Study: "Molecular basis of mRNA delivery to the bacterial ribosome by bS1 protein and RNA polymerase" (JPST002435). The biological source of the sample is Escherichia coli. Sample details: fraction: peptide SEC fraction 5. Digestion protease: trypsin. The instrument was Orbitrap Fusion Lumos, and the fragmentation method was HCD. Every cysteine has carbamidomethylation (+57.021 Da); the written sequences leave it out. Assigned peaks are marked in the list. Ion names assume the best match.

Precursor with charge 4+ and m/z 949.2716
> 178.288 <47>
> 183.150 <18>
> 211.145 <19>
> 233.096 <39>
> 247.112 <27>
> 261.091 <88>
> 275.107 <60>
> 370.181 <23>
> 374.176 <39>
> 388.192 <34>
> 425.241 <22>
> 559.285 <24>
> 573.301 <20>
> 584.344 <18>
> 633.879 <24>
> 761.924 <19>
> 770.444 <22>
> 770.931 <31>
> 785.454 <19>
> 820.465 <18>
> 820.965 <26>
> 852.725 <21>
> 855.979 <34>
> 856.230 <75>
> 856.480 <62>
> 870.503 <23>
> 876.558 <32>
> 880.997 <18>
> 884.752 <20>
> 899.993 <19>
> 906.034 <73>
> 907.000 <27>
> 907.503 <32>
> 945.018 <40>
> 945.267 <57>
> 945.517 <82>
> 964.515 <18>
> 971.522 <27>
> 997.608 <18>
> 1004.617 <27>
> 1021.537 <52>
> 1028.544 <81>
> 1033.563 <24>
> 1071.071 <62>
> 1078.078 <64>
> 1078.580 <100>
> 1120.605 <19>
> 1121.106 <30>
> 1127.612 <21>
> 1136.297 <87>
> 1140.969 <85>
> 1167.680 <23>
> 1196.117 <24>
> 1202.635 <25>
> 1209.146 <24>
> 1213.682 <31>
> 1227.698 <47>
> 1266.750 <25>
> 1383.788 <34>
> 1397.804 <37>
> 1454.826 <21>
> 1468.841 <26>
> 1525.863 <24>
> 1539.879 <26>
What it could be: unassigned
Neutral mass: 3793.057 Da